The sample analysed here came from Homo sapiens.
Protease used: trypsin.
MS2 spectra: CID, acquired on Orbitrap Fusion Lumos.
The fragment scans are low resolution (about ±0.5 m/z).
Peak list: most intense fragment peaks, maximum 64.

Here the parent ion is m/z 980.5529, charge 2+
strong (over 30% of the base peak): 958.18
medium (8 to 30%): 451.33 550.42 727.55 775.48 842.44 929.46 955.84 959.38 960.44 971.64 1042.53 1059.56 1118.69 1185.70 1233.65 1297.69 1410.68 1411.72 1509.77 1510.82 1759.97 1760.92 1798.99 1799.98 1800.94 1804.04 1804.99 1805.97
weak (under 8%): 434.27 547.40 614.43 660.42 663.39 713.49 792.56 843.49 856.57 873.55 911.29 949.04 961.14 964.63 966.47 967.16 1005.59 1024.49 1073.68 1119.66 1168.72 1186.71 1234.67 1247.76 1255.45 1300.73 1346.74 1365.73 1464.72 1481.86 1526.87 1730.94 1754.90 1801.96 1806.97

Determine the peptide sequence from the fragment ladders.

With a charge of 2+, the precursor at m/z 980.5529 amounts to 1959.091 Da as a neutral molecule.

Series: y; read from: C-terminus; start: water plus a proton (19.018):
y1 451.33: +432.31 = K(+304.21)
y2 614.43: +163.10 = Y
y3 727.55: +113.12 = L/I
y4 842.44: +114.89 = D
y? 1185.70: +343.26 = a gap that this step does not resolve
y? 1300.73: +115.03 = D
y? 1526.87: +226.14 = a gap consistent with E + P, or L/I + L/I
Remainder from the last y ion to MH+: 433.23 = E with the terminal +304.21

b ladder from the N-terminus, baseline proton = 1.007:
b2 547.40: +546.39 = a gap consistent with E + L/I, or N + Q, after taking off the terminal +304.21
b3 660.42: +113.02 = L/I
b4 775.48: +115.06 = D
b6 1005.59: +230.11 = a gap consistent with D + D, or E + T, or M + V
b7 1118.69: +113.10 = L/I
b8 1233.65: +114.96 = D
b9 1346.74: +113.09 = L/I
b10 1509.77: +163.03 = Y
From: last b ion; to: whole peptide (MH+ - H2O); difference: 432.32 = K(+304.21)

From b 547.40, y 1526.87 and the neutral mass: 113.16 = L/I

Combined: (tmtpro)-ELLD{230.11}LDLYK(tmtpro). These steps give only the mass of each gap. L = Leu or Ile.

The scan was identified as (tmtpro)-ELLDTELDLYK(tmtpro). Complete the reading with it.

- TE: calculated 230.090, observed 230.11
The whole peptide comes to 1959.106 Da, against 1959.091 measured.

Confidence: fairly confident
Annotated peaks: y1 +K(tmtpro) (451.33), y2 +Y (614.43), y3 +L (727.55), y4 +D (842.44), y7 +TEL (1185.70), y8 +D (1300.73), y10 +LL (1526.87), b2 +(tmtpro)-EL (547.40), b3 +L (660.42), b4 +D (775.48), b6 +TE (1005.59), b7 +L (1118.69), b8 +D (1233.65), b9 +L (1346.74), b10 +Y (1509.77), y7-NH3 (1168.72), a10 (1481.86), parent-H2O 2+ (971.64), y4 isotope (843.49), b7 isotope (1119.66), y7 isotope (1186.71), b8 isotope (1234.67), b10 isotope (1510.82)